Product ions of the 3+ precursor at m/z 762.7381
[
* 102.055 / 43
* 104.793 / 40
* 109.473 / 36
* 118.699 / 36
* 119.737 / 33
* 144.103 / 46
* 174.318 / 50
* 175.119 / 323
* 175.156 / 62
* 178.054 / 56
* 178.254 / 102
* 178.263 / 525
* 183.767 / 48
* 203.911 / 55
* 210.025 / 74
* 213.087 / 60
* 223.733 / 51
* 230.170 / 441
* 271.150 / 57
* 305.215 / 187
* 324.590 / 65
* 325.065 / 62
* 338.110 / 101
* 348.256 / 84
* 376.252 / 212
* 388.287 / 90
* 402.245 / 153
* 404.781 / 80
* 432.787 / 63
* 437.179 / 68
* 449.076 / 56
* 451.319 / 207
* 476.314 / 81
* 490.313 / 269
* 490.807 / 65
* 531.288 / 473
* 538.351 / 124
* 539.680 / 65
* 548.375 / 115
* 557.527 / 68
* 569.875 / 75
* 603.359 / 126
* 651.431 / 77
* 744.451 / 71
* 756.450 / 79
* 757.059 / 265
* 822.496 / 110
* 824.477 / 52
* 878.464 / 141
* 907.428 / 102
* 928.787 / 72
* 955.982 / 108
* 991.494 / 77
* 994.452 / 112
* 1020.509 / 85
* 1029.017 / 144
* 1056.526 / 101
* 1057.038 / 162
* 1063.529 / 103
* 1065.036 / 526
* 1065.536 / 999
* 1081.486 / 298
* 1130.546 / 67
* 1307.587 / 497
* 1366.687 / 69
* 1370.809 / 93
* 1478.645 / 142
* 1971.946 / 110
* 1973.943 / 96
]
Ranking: {"[TMTpro]-AK[TMTpro]GNPESSFNDENLR": 0.99}
Mods: a TMTpro tag on the N-terminus and a TMTpro tag on K2 | Monoisotopic mass: 2285.1897 Da | Precursor mass error: +1.2 ppm | Bonds covered: 9 of 14 | Measured neutral mass: 2285.192 Da
Fragment matches:
175.119  y1+ +R
402.245  y3+ +NL
531.288  y4+ +E
907.428  y7+ +FND
994.452  y8+ +S
1081.486  y9+ +S
1307.587  y11+ +PE
1478.645  y13+ +GN
955.982  y14++ +K[TMTpro]
376.252  b1+ +[TMTpro]-A
404.781  b2++ +K[TMTpro]
490.313  b4++ +GN
603.359  b6++ +PE
878.464  b11++
991.494  b13-NH3++
348.256  a1+
757.059  p-NH3+++
102.055  imm E
305.215  intact tag

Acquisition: Source organism: Mus musculus. Sample details: material: heart. Protease used: trypsin. Note that the data were acquired on Orbitrap Fusion Lumos with HCD fragmentation.